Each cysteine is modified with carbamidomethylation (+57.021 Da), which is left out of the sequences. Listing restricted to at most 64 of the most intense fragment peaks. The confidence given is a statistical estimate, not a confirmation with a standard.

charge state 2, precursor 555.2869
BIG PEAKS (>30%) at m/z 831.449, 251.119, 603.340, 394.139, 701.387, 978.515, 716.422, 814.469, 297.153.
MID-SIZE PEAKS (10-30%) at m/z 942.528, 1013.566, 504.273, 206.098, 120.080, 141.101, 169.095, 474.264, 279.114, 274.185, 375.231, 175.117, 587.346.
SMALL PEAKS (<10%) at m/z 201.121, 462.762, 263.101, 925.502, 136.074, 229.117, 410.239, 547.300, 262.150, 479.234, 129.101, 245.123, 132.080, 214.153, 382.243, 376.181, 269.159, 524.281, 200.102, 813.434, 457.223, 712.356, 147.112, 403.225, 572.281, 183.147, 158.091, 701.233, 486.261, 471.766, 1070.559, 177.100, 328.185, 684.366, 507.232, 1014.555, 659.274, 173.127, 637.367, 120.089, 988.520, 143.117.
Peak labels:
120.080  F immonium
158.091  y1-17
173.127  int LS-28
175.117  y1
201.121  int LS
229.117  int DI
245.123  y2-17
251.119  a2
262.150  y2
263.101  int FD
279.114  b2
328.185  int DIV
375.231  y3
376.181  int FDI
394.139  b3
457.223  int DIVE
486.261  y4-18
504.273  y4
603.340  y5
716.422  y6
813.434  y7-18
831.449  y7
978.515  y8
Call: MFDIVELSR
Conf.: very high, 99%
PTMs: none
Chemical formula: C49H80N12O15S
Calculated monoisotopic mass: 1108.5587 Da
Share of listed intensity explained: 58%
Backbone bonds with an ion: 8 of 8
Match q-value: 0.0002
Order not fixed by the main ion series: none

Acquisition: Cleaved with trypsin. How were the spectra acquired? On Orbitrap Exploris 480, using HCD.